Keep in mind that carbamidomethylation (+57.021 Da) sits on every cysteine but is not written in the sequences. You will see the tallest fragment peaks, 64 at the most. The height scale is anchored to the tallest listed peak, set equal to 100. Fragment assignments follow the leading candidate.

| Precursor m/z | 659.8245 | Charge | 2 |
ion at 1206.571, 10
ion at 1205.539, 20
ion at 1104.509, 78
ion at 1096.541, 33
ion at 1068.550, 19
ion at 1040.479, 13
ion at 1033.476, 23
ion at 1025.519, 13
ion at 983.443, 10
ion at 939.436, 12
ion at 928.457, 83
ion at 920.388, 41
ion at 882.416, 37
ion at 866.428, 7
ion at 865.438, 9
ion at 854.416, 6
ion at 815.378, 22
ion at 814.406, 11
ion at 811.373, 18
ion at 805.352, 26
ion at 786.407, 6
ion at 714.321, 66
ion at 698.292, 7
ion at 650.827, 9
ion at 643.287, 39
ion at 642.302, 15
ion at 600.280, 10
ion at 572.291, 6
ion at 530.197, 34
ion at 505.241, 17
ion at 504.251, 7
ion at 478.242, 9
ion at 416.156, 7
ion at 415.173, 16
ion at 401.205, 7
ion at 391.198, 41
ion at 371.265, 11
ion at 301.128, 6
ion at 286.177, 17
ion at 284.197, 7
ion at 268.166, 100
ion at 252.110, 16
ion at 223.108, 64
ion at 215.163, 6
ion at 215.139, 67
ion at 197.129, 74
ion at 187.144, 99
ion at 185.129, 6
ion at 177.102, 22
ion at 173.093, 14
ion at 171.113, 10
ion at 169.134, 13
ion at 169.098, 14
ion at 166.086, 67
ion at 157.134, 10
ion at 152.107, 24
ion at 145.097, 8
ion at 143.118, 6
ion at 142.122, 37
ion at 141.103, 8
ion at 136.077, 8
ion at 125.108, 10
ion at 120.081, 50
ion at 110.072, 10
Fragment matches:
- 166.086: y1 +F
- 223.108: y2 +G
- 391.198: y4 +PA
- 505.241: y5 +N
- 642.302: y6 +H
- 805.352: y7 +Y
- 920.388: y8 +D
- 1033.476: y9 +L
- 1104.509: y10 +A
- 215.139: b2 +LT
- 286.177: b3 +A
- 814.406: b7
- 928.457: b8 +N
- 1025.519: b9 +P
- 1096.541: b10 +A
- 197.129: b2-H2O
- 268.166: b3-H2O
- 504.251: b9-H2O²⁺
- 187.144: a2
- 1068.550: a10
- 650.827: precursor-H2O²⁺
- 141.103: int. PA-CO
- 145.097: int. TA-CO
- 157.134: int. AL-CO
- 169.098: int. PA
- 173.093: int. TA
- 185.129: int. AL
- 252.110: int. HN
- 301.128: int. YH
- 401.205: int. TALD
- 415.173: int. YHN
- 416.156: int. DYH
- 530.197: int. DYHN
- 110.072: imm. H
- 120.081: imm. F
- 136.077: imm. Y
Call: LTALDYHNPAGF
Est. probability: 0.99
Elemental formula: C61H87N15O18
Precursor error: -0.7 ppm
Bond coverage: 10 of 11
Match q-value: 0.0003
Protein match: RNA transcription, translation and transport factor protein (RTRAF, Q9Y224)
Protein positions: 6-17
Organism: Homo sapiens
Neutral mass: 1317.634 Da
Residues whose order the peaks leave open: L1-T2

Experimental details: organism=Homo sapiens. Enzyme used for proteolysis: trypsin. The instrument in this experiment was LTQ Orbitrap Elite. Where isotope peaks gave a fragment's charge, it was converted to its singly charged m/z.